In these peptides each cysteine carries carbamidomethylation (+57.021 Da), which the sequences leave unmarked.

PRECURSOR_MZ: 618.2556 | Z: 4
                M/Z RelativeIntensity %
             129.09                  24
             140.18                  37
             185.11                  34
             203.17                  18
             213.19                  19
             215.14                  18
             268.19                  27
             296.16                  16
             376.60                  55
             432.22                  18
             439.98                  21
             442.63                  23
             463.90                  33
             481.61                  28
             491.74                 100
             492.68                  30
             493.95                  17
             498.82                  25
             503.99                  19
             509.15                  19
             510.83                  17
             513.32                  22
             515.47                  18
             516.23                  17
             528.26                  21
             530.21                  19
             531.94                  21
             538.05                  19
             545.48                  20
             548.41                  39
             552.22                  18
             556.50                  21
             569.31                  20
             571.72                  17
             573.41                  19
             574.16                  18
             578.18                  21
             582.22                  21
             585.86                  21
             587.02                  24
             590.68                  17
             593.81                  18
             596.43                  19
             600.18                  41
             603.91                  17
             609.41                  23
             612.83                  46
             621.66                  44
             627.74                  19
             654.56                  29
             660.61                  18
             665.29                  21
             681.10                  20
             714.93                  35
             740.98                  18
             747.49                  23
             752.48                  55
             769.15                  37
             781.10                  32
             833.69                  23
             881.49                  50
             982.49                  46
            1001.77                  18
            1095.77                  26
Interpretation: ET(ph)TCSKESNEELTESCETKK
Confidence: 45%
Alternatives: ETT(ph)CSKESNEELTESCETKK (prob. 35%); ETTCSKES(ph)NEELTESCETKK (prob. 10%)
Too few site-determining ions to place the modification firmly.
Protein match: Kininogen-1 (KNG1, P01042)
Organism: Homo sapiens
Peak labels for the leading candidate: b2-H3PO4 213.19; y3 376.60; y8^2+ 491.74; y9^2+ 548.41; y10^2+ 612.83; y5 665.29; y6 752.48; y19^3+ 781.10; y7 881.49; y8 982.49; y9 1095.77

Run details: Sampled organism(s): Homo sapiens. Conditions of this sample: material: formalin-fixed paraffin-embedded brain tissue; clinical group: glioblastoma multiforme. Spectra were acquired on Orbitrap Fusion Lumos. Expect fragment mass errors of up to 0.5 m/z.